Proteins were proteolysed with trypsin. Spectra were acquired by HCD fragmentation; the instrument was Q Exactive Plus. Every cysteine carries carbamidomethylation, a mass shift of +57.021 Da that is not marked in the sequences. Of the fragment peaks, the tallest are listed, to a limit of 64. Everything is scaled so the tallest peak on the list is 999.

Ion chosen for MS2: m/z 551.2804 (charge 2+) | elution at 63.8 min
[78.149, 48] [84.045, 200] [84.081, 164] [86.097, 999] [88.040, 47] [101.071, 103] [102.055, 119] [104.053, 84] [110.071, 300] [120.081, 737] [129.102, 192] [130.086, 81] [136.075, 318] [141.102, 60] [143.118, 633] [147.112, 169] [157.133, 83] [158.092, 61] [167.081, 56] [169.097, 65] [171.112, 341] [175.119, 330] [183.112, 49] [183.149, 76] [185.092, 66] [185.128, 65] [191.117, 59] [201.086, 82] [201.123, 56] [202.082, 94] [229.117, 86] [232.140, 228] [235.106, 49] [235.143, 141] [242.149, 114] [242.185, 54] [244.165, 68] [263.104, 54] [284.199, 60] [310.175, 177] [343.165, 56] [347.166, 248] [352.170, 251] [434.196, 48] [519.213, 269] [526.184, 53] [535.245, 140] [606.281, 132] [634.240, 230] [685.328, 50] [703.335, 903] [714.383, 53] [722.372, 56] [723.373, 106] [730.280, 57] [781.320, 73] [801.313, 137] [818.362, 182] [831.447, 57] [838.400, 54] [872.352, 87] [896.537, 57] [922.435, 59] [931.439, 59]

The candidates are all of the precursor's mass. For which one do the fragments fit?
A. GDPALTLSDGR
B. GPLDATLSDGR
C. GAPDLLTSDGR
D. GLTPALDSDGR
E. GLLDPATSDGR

E (GLLDPATSDGR).

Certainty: confident, 99%
Fragment annotation: 86.097 is imm(L/I), 88.040 is imm(D), 141.102 is internal-PA-CO, 143.118 is a2, 158.092 is y1-NH3, 169.097 is internal-PA, 171.112 is b2, 175.119 is y1, 201.123 is internal-LD-CO, 229.117 is internal-LD, 232.140 is y2, 284.199 is b3, 343.165 is y7-H2O(2+), 347.166 is y3, 352.170 is y7(2+), 434.196 is y4, 535.245 is y5, 606.281 is y6, 685.328 is y7-H2O, 703.335 is y7, 818.362 is y8, 931.439 is y9